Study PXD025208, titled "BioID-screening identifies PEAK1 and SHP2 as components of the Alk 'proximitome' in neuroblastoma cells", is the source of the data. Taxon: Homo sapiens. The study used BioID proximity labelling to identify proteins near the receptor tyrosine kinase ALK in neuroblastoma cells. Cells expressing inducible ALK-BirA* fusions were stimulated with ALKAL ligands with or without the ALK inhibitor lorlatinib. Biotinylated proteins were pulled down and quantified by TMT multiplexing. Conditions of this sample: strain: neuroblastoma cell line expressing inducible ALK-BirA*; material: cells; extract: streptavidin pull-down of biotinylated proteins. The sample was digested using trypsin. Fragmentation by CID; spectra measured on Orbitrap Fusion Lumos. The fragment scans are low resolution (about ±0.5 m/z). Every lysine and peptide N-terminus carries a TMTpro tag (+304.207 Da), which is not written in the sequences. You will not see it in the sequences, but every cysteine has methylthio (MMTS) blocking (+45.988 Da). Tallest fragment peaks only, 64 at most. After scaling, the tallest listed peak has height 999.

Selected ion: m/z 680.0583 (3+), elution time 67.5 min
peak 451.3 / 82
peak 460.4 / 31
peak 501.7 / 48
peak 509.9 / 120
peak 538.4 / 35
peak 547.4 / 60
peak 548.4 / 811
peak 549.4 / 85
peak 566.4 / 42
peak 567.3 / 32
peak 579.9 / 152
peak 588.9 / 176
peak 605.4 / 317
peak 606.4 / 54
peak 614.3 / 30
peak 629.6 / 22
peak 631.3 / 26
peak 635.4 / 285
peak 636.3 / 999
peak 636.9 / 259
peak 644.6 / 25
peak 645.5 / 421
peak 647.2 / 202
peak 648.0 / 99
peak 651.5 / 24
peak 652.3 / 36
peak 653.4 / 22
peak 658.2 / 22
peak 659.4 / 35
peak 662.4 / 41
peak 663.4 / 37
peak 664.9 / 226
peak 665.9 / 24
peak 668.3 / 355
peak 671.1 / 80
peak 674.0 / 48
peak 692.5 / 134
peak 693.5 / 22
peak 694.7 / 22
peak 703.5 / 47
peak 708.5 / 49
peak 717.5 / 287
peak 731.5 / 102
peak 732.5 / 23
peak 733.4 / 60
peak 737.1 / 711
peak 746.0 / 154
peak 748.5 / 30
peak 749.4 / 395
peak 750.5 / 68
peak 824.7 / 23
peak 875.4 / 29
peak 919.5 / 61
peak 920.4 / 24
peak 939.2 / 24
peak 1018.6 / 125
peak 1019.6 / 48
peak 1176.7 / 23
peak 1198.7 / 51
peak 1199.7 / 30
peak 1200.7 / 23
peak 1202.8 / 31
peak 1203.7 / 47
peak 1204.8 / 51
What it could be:
1. NSQVWVGTIGSGPK - high, 99%
PTMs: only the fixed ones | Molecular formula: C79[13C]14H150N20[15N]4O26 | Monoisotopic mass: 2037.1504 Da | Precursor error: +1.3 ppm | Intensity explained: 70% | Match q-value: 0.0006 | From protein: Fanconi anemia group J protein (BRIP1, Q9BX63) | Residues: 643-656 | Organism: Homo sapiens | Measured neutral mass: 2037.153 Da | Stretches of unproven order: N1-V4
Matched peaks: 451.3: y1, 509.9: b6^2, 538.4: b7^2, 548.4: y2, 549.4: y2 isotope, 579.9: b8-H2O^2, 588.9: b8^2, 605.4: y3, 636.3: b9-H2O^2, 645.5: b9^2, 664.9: b10-H2O^2, 692.5: y4, 693.5: y4 isotope, 717.5: b11^2, 731.5: y5-H2O, 733.4: b4, 737.1: b12-H2O^2, 746.0: b12^2, 749.4: y5, 750.5: y5 isotope, 919.5: b5, 920.4: b5 isotope, 1018.6: b6, 1019.6: b6 isotope, 1176.7: b8